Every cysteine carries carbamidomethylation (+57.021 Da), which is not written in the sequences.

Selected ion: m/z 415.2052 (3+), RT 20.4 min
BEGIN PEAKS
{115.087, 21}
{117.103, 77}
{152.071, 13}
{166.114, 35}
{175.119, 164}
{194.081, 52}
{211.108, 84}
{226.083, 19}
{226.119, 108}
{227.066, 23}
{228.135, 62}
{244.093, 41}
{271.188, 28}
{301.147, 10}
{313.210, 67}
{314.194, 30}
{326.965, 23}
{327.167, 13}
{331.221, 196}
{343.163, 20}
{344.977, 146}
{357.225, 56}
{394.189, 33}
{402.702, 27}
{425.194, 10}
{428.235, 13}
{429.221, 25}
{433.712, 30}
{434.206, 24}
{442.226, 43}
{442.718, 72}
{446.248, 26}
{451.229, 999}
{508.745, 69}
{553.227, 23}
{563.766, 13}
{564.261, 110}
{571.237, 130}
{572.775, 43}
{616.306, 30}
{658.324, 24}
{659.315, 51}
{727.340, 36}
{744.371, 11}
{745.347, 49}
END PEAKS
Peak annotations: 175.119 y(1), 331.221 y(2), 166.114 y(2)++, 446.248 y(3), 402.702 y(6)++, 451.229 y(7)++, 508.745 y(8)++, 572.775 y(9)++, 228.135 b(2), 343.163 b(3), 313.210 y(2)-H2O, 314.194 y(2)-NH3, 428.235 y(3)-H2O, 429.221 y(3)-NH3, 658.324 y(5)-H2O, 659.315 y(5)-NH3, 394.189 y(6)-NH3++, 442.226 y(7)-H2O++, 442.718 y(7)-NH3++, 563.766 y(9)-H2O++, 564.261 y(9)-NH3++, 211.108 b(2)-NH3, 226.119 int(PQ), 244.093 int(QD), 327.167 int(PQT), 571.237 int(PQTED), 727.340 int(PQTEDR)
Possible peptides:
1. VQDPQTEDRR (99%)
Modifications: none; Molecular formula: C49H82N18O20; Backbone bonds with an ion: 7 of 9

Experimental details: In terms of species, the sample is from Homo sapiens. The peptides result from digestion with trypsin. Ion dissociation was performed by HCD.